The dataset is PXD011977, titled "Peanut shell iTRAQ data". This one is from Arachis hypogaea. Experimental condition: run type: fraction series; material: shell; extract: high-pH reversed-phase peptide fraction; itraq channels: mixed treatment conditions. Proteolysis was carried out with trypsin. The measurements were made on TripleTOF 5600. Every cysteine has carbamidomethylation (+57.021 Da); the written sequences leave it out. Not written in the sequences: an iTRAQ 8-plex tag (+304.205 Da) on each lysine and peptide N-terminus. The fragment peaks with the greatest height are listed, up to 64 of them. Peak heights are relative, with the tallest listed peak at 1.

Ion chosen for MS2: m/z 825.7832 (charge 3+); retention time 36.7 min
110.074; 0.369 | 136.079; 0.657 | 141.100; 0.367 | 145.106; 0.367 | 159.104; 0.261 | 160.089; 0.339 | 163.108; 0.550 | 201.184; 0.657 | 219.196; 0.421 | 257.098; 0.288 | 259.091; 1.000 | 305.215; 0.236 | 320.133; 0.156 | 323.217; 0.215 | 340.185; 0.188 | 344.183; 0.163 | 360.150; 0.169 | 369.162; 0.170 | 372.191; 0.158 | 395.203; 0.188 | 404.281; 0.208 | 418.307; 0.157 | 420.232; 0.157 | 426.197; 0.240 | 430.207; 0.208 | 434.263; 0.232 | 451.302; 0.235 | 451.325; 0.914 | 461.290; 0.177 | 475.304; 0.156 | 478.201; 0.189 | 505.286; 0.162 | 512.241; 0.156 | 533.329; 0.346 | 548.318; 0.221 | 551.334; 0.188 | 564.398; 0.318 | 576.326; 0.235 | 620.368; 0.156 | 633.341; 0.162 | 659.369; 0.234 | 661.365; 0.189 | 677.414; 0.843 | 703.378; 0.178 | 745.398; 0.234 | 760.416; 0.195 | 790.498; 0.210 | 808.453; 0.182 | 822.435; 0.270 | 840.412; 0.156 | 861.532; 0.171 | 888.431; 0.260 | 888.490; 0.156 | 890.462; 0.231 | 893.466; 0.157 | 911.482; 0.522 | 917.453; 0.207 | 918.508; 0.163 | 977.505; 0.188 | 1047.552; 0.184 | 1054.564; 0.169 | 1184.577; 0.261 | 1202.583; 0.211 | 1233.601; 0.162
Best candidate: EAATYAFGSILEGPSPEK, probability 99%
Modifications: only the fixed ones
Elemental formula: C98[13C]14H175N25[15N]2O35
Precursor mass error: +5.0 ppm
Cleavages seen: 9 of 17
Measured neutral mass: 2474.328 Da
Order not fixed by the main ion series: T4-A6, F7-S9, G13-S15, P16-E17
Identified fragments:
- y1, 451.325
- y3, 677.414
- y6, 918.508
- y7, 1047.552
- b1, 434.263
- b2, 505.286
- b3, 576.326
- b6, 911.482
- b9, 1202.583
- y16-NH3²⁺, 977.505
- b4-H2O, 659.369
- b5-H2O, 822.435
- b6-H2O, 893.466
- b9-H2O, 1184.577